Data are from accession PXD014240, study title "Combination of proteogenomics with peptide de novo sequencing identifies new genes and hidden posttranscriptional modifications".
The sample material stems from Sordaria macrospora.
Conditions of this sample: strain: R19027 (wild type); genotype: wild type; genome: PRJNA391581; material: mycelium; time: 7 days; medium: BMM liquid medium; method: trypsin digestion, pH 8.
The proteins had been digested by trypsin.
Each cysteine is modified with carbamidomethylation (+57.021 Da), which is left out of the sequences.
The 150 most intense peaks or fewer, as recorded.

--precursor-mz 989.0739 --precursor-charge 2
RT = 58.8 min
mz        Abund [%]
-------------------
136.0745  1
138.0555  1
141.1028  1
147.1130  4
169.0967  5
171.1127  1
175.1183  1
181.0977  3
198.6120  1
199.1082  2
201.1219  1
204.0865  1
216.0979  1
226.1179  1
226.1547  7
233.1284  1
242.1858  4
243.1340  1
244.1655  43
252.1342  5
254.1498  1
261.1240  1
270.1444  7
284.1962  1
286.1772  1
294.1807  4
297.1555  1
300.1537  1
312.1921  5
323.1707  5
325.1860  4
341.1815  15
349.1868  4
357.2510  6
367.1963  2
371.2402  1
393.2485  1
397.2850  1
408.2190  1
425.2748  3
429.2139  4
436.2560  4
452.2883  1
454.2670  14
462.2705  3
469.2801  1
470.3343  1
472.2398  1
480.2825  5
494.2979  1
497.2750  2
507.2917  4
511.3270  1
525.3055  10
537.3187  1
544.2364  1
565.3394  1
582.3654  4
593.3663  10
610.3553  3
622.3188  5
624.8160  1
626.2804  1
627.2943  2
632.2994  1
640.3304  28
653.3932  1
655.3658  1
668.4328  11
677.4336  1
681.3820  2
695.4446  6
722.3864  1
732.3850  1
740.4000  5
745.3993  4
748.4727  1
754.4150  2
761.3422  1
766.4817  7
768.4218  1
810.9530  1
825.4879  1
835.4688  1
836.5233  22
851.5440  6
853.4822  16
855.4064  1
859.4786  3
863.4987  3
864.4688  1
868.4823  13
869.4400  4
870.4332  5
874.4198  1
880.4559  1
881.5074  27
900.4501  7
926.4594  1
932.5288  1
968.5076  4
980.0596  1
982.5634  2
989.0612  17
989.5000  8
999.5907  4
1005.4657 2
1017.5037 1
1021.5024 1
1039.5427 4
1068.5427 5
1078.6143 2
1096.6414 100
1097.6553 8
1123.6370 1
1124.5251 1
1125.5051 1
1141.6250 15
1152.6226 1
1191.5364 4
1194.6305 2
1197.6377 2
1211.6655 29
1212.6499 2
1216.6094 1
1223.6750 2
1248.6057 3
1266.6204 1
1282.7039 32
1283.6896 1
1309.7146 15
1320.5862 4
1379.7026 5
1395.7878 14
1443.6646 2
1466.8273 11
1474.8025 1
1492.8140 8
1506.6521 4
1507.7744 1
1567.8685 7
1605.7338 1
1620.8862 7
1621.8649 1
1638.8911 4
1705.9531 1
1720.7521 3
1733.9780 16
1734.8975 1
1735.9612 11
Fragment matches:
- 147.1130: y1 +K
- 244.1655: y2 +P
- 357.2510: y3 +I
- 470.3343: y4 +L
- 668.4328: y6 +PT
- 836.5233: y8 +PA
- 999.5907: y9 +Y
- 1096.6414: y10 +P
- 1211.6655: y11 +D
- 1282.7039: y12 +A
- 1395.7878: y13 +L
- 1466.8273: y14 +A
- 1567.8685: y15 +T
- 1735.9612: y17 +PA
- 868.4823: y17++
- 932.5288: y18++ +K
- 242.1858: b2 +LK
- 511.3270: b5 +PAT
- 582.3654: b6 +A
- 695.4446: b7 +L
- 766.4817: b8 +A
- 881.5074: b9 +D
- 1141.6250: b11 +PY
- 1309.7146: b13 +PA
- 655.3658: b13++
- 754.4150: b15++ +PT
- 1620.8862: b16 +L
- 810.9530: b16++
- 1733.9780: b17 +I
- 226.1547: y2-H2O
- 982.5634: y9-NH3
- 1194.6305: y11-NH3
- 859.4786: y17-H2O++
- 393.2485: b4-NH3
- 494.2979: b5-NH3
- 565.3394: b6-NH3
- 677.4336: b7-H2O
- 748.4727: b8-H2O
- 863.4987: b9-H2O
- 745.3993: b15-H2O++
- 980.0596: precursor-H2O++
- 141.1028: int. PA-CO
- 169.0967: int. PA
- 171.1127: int. PT-CO
- 181.0977: int. PT-H2O
- 199.1082: int. PT
- 233.1284: int. PY-CO
- 252.1342: int. PAT-H2O
- 261.1240: int. PY
- 270.1444: int. PAT
- 286.1772: int. TAL
- 294.1807: int. PTL-H2O
- 300.1537: int. LAD
- 312.1921: int. PTL
- 341.1815: int. PATA
- 367.1963: int. PAPT
- 425.2748: int. PTLI
- 429.2139: int. PYPA
- 454.2670: int. PATAL
- 480.2825: int. PAPTL
- 525.3055: int. PATALA
- 593.3663: int. PAPTLI
- 136.0745: imm(Y)
ID: LKPATALADPYPAPTLIPK [0.50] or LKPATALADPYPAPTIIPK [0.50]
These differ only by I and L, which have the same mass.
Precursor neutral mass: 1976.133 Da